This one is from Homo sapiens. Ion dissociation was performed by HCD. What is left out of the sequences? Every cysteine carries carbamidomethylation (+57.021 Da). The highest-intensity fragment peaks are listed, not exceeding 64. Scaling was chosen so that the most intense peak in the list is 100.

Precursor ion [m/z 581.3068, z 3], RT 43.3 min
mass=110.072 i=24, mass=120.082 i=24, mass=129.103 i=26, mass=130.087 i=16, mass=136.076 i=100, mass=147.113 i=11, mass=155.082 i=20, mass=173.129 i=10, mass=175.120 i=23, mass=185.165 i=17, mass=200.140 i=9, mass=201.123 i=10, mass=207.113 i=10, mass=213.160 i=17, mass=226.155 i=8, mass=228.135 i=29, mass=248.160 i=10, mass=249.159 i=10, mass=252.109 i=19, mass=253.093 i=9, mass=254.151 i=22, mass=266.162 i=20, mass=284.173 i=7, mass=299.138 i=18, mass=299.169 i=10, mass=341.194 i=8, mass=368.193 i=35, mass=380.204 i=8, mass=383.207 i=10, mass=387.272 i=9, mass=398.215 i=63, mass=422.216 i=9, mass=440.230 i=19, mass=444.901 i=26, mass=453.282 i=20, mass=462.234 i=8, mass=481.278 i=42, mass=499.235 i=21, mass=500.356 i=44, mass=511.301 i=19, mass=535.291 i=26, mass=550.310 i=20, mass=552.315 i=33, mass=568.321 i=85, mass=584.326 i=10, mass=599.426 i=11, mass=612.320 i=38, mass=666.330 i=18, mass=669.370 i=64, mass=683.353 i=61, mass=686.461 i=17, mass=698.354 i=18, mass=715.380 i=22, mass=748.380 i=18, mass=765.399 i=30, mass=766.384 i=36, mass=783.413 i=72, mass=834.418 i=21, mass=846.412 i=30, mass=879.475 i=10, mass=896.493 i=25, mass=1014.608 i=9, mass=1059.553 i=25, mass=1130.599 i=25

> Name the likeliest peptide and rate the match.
{"MPGVNIAYLNTGIGGHK": "confident, 99%"}

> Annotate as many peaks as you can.
mz,ion
136.076,immonium Y
568.321,y6
783.413,y8
669.370,y7
398.215,y4
683.353,b7
481.278,internal PGVNI
612.320,b6
766.384,y8-17
368.193,internal PGVN
552.315,internal PGVNIA
846.412,b8
765.399,y8-18
228.135,internal NI
129.103,y1-18
896.493,y9
1059.553,y10
1130.599,y11
110.072,immonium H
254.151,internal PGV
499.235,b5
155.082,internal PG
266.162,y2-18
252.109,internal GGH
511.301,y5
666.330,b7-17
130.087,y1-17
147.113,y1
879.475,y9-17
584.326,a6
383.207,y8-18^2+
200.140,internal NI-28
380.204,y4-18
462.234,internal NIAY
341.194,y3
284.173,y2